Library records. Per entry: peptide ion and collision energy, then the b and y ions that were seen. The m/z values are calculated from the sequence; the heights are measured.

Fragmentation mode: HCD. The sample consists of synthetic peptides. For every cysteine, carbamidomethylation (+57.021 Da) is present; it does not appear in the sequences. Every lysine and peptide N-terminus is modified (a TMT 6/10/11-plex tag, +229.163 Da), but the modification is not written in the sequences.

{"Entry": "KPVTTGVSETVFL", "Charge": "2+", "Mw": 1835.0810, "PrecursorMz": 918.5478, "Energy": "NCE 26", "peakList": [[279.170, 11, "y_2"], [479.286, 1, "y_4"], [521.837, 1, "b_6^2"], [571.371, 10, "b_7^2"], [587.428, 11, "b_1"], [614.887, 5, "b_8^2"], [679.408, 19, "b_9^2"], [729.932, 72, "b_10^2"], [779.466, 100, "b_11^2"], [783.549, 2, "b_3"], [853.000, 50, "b_12^2"], [884.597, 1, "b_4"], [985.645, 1, "b_5"], [1141.734, 4, "b_7"], [1228.767, 2, "b_8"], [1357.809, 2, "b_9"], [1458.857, 1, "b_10"]]}

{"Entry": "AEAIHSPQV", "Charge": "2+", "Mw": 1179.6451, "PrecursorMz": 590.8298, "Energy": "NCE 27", "peakList": [[246.145, 4, "y_2"], [343.198, 100, "y_3"], [376.219, 7, "b_5^2"], [419.735, 15, "b_6^2"], [430.230, 22, "y_4"], [468.261, 7, "b_7^2"], [501.287, 4, "b_3"], [532.290, 48, "b_8^2"], [567.289, 7, "y_5"], [614.371, 22, "b_4"], [751.430, 33, "b_5"], [838.462, 70, "b_6"]]}

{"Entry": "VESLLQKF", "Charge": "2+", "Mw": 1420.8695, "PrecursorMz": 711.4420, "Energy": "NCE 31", "peakList": [[329.239, 39, "b_1"], [458.281, 43, "b_2"], [523.344, 25, "y_2"], [545.313, 21, "b_3"], [628.903, 100, "b_7^2"], [651.403, 34, "y_3"], [658.397, 38, "b_4"], [764.487, 38, "y_4"], [771.481, 39, "b_5"], [877.571, 18, "y_5"], [899.540, 28, "b_6"], [964.603, 40, "y_6"], [1093.646, 58, "y_7"]]}